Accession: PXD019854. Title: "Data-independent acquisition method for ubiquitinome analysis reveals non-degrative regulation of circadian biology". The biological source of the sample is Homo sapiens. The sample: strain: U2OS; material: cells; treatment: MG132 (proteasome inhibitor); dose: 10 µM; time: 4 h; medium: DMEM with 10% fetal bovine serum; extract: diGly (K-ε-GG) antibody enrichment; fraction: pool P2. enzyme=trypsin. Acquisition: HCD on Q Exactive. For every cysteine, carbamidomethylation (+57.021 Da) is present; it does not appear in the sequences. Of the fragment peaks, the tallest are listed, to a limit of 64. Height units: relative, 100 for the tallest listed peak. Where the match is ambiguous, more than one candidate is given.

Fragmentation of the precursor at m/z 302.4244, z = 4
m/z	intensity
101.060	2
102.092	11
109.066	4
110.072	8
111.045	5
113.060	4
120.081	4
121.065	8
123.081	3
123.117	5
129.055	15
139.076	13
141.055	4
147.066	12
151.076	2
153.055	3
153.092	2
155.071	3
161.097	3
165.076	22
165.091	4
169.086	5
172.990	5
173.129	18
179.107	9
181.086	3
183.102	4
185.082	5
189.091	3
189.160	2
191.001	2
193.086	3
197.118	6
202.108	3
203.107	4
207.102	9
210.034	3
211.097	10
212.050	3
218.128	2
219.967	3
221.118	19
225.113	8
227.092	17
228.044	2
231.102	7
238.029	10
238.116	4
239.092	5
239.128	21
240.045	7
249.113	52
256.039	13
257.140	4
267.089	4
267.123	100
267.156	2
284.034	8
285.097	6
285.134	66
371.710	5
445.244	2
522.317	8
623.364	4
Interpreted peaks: 522.317 y4 | 623.364 y5 +T | 371.710 y6-H2O^2+ | 445.244 y7-H2O^2+ | 110.072 imm. H | 120.081 imm. F
Interpretation: VSLFHTPHLR
Reliability: 60%
Could also be: none of these 40%
Neutral mass: 1205.668 Da